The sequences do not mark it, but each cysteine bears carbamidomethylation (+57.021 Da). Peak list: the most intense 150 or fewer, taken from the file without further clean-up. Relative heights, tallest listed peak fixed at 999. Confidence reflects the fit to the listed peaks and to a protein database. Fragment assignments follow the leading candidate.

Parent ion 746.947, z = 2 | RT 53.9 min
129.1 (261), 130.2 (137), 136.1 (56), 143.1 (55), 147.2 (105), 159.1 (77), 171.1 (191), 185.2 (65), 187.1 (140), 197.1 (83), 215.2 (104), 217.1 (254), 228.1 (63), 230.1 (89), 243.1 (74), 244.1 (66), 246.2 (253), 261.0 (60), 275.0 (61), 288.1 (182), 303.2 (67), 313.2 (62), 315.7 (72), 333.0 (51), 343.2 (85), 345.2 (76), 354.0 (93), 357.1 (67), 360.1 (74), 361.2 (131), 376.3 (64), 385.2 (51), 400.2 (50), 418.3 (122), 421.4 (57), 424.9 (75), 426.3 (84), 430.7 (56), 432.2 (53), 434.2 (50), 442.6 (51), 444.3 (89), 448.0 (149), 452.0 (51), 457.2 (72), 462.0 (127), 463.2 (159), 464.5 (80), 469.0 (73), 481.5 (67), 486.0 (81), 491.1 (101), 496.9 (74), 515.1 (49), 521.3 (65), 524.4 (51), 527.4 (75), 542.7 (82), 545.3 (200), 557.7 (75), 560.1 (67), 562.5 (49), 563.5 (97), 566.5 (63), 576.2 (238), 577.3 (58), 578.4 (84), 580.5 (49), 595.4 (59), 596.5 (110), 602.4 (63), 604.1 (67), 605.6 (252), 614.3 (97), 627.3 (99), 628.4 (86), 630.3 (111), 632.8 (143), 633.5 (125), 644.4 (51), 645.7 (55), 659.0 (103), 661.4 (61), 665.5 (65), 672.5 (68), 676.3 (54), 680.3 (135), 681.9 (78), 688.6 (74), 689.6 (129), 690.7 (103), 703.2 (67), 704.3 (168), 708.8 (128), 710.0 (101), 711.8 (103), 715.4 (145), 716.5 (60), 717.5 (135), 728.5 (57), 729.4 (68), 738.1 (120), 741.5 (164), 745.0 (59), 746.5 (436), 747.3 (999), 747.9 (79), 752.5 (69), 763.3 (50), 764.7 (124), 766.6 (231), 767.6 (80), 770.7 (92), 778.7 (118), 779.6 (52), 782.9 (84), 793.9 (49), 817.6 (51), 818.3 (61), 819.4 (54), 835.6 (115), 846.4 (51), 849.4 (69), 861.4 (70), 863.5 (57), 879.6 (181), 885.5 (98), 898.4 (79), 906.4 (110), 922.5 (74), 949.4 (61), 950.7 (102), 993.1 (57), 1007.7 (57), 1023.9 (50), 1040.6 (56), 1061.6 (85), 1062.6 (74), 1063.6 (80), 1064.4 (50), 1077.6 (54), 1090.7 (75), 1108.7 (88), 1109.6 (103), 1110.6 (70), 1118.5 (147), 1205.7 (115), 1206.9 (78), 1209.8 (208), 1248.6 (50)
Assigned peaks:
y_1-H2O	129.1
a_2	143.1
y_1	147.2
b_2	171.1
y_2-H2O	228.1
y_2	246.2
y_3	345.2
b_4	385.2
y_5	595.4
b_7-H2O or y_12-H2O++	596.5
y_12++	605.6
b_7	614.3
precursor-H2O++	738.1
y_7	766.6
y_7 iso1	767.6
y_8	879.6
b_10	898.4
y_9	950.7
y_11-H2O	1090.7
y_11	1108.7
y_12	1209.8
Possible peptides:
1. LGITGTALGNHLVVK (99%)
Intensity explained: 18%; Bonds covered: 10 of 14; Order not fixed by the main ion series: L1-G2, G5-T6, G9-N10, H11-L12

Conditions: Source organism: Methylorubrum extorquens PA1. Proteolysis: trypsin. Mass spectrometer Orbitrap Fusion, fragmentation HCD. Fragment tolerance: 0.5 m/z.